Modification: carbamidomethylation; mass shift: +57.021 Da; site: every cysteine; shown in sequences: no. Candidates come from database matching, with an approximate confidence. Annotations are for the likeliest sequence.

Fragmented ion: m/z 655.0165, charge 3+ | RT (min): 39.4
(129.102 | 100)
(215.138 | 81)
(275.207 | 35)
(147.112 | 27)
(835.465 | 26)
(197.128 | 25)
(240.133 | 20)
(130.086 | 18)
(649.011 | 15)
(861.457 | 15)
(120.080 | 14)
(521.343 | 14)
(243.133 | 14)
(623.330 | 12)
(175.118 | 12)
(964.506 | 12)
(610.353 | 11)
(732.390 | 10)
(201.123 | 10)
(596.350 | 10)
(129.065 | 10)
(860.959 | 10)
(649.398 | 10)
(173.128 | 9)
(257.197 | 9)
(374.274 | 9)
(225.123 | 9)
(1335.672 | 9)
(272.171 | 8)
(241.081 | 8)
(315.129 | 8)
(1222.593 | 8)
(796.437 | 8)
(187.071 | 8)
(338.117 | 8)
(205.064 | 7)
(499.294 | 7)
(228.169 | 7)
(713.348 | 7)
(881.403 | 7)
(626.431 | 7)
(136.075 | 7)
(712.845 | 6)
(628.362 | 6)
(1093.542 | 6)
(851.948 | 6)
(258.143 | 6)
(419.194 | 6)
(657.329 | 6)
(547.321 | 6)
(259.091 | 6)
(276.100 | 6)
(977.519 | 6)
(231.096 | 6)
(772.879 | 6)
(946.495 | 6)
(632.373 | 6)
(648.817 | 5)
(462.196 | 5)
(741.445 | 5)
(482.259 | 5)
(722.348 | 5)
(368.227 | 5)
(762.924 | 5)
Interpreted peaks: {"y1 +K": 147.112, "y2 +K": 275.207, "y3 +V": 374.274, "y4 +F": 521.343, "y5 +Q": 649.398, "y7 +GE": 835.465, "y8 +E": 964.506, "y9 +E": 1093.542, "y10 +E": 1222.593, "y11 +L": 1335.672, "y12++ +K": 732.390, "y13++ +K": 796.437, "y14++ +E": 860.959, "b2 +EI": 243.133, "b5 +EKK": 628.362, "b6 +L": 741.445, "y1-H2O": 129.102, "y1-NH3": 130.086, "y2-H2O": 257.197, "y5-NH3": 632.373, "y8-H2O": 946.495, "y14-H2O++": 851.948, "b2-H2O": 225.123, "b4-H2O": 482.259, "b5-H2O": 610.353, "b11-H2O++": 648.817, "b12-H2O++": 712.845, "b12-NH3++": 713.348, "a2": 215.138, "prec-H2O+++": 649.011, "int EG": 187.071, "int VK": 228.169, "int EE-CO": 231.096, "int EK-H2O": 240.133, "int EE-H2O": 241.081, "int EK": 258.143, "int EE": 259.091, "int GEQ": 315.129, "int GEQF": 462.196, "immonium F": 120.080, "y14++ M+1": 861.457}
Putative peptide: EIEKKLEEEGEQFVKK 99%
Chemical formula: C87H143N21O30 | Error: -1.7 ppm | Matched intensity: 76% | Cleavages seen: 13 of 15 | From protein: Sterol carrier protein 2 (SCP2, P22307) | Protein's organism: Homo sapiens | Stretches of unproven order: E1-I2, G10-E11

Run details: Organism: Homo sapiens. Recorded for this sample: clinical group: histologically normal; time: fetal; material: testis; extract: basic reversed-phase peptide fractionation; method: basic reversed-phase fractionation, LTQ Orbitrap Elite; fraction: 12. enzyme=trypsin. Fragmentation = HCD.